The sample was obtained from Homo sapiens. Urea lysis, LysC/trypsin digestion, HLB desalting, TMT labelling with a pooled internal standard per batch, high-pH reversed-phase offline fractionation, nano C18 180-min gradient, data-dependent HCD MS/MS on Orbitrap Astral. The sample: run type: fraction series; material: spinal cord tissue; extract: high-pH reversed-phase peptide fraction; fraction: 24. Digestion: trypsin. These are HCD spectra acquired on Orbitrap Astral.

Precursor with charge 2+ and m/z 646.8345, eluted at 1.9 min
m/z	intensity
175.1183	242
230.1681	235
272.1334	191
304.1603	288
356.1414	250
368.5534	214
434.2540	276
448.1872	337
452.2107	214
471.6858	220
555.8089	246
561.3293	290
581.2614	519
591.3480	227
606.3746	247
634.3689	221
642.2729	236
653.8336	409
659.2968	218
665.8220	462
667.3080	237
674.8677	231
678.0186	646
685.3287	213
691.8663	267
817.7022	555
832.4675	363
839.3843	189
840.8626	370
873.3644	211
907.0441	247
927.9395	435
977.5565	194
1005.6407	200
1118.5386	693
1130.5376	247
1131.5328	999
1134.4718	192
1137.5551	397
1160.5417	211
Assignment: (+304.21)-ELSPEEER
Match confidence: 95%
Mods: a TMTpro tag on the N-terminus; Formula: C48[13C]7H90N12[15N]2O21; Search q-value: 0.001; Protein's organism: Homo sapiens; Observed mass: 1291.654 Da; Stretches of unproven order: L2-S3, P4-E6
Identified fragments: 175.1183 y1; 304.1603 y2; 434.2540 b1; 606.3746 a3; 634.3689 b3; 642.2729 y5-NH3; 659.2968 y5; 1118.5386 b7